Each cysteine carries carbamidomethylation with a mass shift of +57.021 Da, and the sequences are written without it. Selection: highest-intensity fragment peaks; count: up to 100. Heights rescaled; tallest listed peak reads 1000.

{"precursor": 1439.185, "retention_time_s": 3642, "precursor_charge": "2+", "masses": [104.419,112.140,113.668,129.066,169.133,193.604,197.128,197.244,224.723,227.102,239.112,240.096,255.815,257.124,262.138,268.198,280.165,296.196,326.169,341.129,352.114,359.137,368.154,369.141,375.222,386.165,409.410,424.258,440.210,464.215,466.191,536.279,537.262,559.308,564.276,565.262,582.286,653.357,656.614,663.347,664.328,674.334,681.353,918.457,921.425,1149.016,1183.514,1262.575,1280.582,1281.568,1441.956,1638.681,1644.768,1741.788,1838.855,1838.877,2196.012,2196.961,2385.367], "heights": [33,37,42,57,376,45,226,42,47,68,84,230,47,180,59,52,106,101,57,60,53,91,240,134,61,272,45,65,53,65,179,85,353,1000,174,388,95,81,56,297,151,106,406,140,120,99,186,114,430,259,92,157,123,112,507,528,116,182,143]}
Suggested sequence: QQEPVVPTCPPPGDLSAADLMDPSLDK, probability 90%
Molecular formula: C123H197N31O44S2; Monoisotopic mass: 2876.3572 Da; Bond coverage: 11 of 26; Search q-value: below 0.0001; Protein: Obscurin (Obscn, A2AAJ9); Residues: 5797-5823; Organism: Mus musculus; Order taken from the database: P4-V5, P7-C9, P12-D19, L20-M21, P23-S24, D26-K27
Peak annotations: y2 at 262.138, y3 at 375.222, y5 at 559.308, y6 at 674.334, y8 at 918.457, y16 at 1644.768, y18 at 1838.877, b2 at 257.124, b3 at 386.165, b5 at 582.286, b6 at 681.353, b2-H2O at 239.112, b2-NH3 at 240.096, b3-H2O at 368.154, b3-NH3 at 369.141, b4-NH3 at 466.191, b5-H2O at 564.276, b5-NH3 at 565.262, b6-H2O at 663.347, b6-NH3 at 664.328, a6 at 653.357, int PV-CO at 169.133, int PV at 197.128, int EP at 227.102, int PVV at 296.196, int EPV at 326.169, int PTC-H2O at 341.129, int PTC at 359.137, int PPPGD at 464.215

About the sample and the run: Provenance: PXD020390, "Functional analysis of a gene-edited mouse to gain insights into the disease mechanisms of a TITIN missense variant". The sample comes from Mus musculus. The sample: material: heart. Protein digestion was performed with trypsin. The mass spectrometer was Q Exactive.